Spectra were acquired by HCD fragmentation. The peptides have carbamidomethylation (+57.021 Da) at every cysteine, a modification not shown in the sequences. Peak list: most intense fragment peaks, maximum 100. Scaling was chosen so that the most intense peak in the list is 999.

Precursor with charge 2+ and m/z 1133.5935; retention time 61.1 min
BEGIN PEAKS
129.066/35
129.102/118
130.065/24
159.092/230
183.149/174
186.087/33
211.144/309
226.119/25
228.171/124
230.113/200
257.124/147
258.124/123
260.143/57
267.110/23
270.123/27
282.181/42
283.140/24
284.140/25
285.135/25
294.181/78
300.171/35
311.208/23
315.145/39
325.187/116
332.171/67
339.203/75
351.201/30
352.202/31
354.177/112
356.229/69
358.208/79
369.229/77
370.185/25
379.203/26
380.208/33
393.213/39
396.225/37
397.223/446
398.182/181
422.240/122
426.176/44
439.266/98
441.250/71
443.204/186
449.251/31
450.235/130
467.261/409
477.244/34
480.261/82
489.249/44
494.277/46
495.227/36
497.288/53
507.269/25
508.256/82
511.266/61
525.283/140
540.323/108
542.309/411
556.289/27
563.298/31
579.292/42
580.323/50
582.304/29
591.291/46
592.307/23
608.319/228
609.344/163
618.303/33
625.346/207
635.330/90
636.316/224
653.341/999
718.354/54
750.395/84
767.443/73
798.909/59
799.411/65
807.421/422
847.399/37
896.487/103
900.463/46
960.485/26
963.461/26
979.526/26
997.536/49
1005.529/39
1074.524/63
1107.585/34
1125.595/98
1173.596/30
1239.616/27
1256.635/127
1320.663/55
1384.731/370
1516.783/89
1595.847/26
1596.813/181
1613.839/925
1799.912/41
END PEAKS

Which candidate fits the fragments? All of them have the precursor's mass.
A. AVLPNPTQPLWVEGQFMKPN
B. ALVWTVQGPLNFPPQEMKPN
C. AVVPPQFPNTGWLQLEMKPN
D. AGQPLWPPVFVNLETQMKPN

D, peptide AGQPLWPPVFVNLETQMKPN.

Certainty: firm, 99%
Assigned peaks:
129.066 b2
159.092 immonium W
183.149 int PL-CO
186.087 int GQ
211.144 int PL
226.119 int QP
230.113 y2
257.124 b3
260.143 int MK
283.140 int GQP
284.140 int WP
294.181 int PPV
300.171 int LW
339.203 int QPL
354.177 b4
358.208 y3
396.225 int GQPL
397.223 int PLW
439.266 a5
441.250 int PPVF
449.251 b5-H2O
450.235 b5-NH3
467.261 b5
480.261 int WPPV
489.249 y4
494.277 int PLWP
525.283 int QPLW
625.346 a6
635.330 b6-H2O
636.316 b6-NH3
653.341 b6
718.354 y6
750.395 b7
798.909 y14-NH3 2+
799.411 y14-NH3 2+ isotope
807.421 y14 2+
847.399 y7
900.463 y15 2+
960.485 y8
1005.529 y17 2+
1074.524 y9
1173.596 y10
1320.663 y11
1516.783 y13
1596.813 y14-NH3
1613.839 y14
1799.912 y15